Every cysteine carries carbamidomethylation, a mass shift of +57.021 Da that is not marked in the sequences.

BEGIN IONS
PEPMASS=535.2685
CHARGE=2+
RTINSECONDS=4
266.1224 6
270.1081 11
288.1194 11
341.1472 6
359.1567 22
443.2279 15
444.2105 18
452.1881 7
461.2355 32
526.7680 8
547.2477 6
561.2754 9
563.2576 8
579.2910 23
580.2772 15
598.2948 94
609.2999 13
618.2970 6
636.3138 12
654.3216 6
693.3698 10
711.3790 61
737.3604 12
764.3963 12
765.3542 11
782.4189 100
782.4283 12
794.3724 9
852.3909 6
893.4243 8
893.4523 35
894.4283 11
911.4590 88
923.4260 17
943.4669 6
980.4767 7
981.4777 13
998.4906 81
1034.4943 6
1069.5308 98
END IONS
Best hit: ASEALHQGEK
ID confidence: very high, 99%
PTMs: none
Monoisotopic mass: 1068.5200 Da
Mass error: +2.3 ppm
Backbone bonds with an ion: 9 of 9
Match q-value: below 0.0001
Neutral mass: 1068.522 Da
Fragment assignments: b3-H2O at 270.11; b3 at 288.12; b4-H2O at 341.15; b4 at 359.16; y4-H2O at 443.23; y4-NH3 at 444.21; HQGE internal at 452.19; y4 at 461.24; y5 at 598.29; b6 at 609.30; y6-H2O at 693.37; y6 at 711.38; b7 at 737.36; y7 at 782.42; b8 at 794.37; y8-H2O at 893.45; y8-NH3 at 894.43; y8 at 911.46; b9 at 923.43; y9-H2O at 980.48; y9 at 998.49; p at 1069.53

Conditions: Organism: Adineta vaga. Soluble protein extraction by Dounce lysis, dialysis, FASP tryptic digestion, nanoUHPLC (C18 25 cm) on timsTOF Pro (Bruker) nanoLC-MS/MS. Recorded for this sample: material: whole animal soluble protein extract. Proteins were cut into peptides with trypsin. The peptides were measured on timsTOF Pro.